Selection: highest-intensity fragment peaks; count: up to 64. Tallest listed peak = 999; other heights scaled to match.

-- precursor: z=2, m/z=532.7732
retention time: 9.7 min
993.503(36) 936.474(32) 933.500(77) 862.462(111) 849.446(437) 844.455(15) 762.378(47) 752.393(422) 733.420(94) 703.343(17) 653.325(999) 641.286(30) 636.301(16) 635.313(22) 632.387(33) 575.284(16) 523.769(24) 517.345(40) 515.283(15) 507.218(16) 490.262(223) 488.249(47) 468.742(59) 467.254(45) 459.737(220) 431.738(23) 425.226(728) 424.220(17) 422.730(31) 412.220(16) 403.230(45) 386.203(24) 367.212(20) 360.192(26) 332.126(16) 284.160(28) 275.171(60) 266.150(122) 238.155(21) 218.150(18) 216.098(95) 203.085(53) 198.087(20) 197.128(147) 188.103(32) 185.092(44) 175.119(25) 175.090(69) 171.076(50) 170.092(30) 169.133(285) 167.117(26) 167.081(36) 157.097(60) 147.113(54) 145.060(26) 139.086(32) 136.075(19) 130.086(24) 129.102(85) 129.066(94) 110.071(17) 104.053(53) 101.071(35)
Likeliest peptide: AGSPVYSQGAK - 0.99
PTMs: none
Formula: C46H73N13O16
Bond coverage: 10 of 10
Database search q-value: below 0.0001
Protein match: alpha-L-fucosidase (Amuc_0392, B2UNB9)
Location: 534-544
Species: Akkermansia muciniphila
Precursor neutral mass: 1063.532 Da
Fragment annotation:
ion	m/z
a2	101.071
b2	129.066
y1-H2O	129.102
y1-NH3	130.086
Y immonium	136.075
int GS	145.060
y1	147.113
int SP-CO	157.097
int SP-H2O	167.081
int PV-CO	169.133
int SP	185.092
a3	188.103
int PV	197.128
b3-H2O	198.087
b3	216.098
y2	218.150
int SPV-H2O	266.150
y3	275.171
int SPV	284.160
int PVY	360.192
y4-NH3	386.203
y4	403.230
b5	412.220
y8^2+	425.226
y9-H2O^2+	459.737
y9^2+	468.742
y10-H2O^2+	488.249
y5	490.262
precursor-H2O^2+	523.769
b6	575.284
y6-H2O	635.313
y6-NH3	636.301
y6	653.325
y7	752.393
y8	849.446
y9	936.474
y10	993.503

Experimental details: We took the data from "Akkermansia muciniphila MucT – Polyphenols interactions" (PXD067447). Source species: Akkermansia muciniphila ATCC BAA-835. Experimental condition: strain: MucT (ATCC BAA-835); material: cells; medium: basal medium; treatment: vehicle control; time: 21 h. The protease here was trypsin. Recorded with HCD fragmentation (instrument: Orbitrap Exploris 480).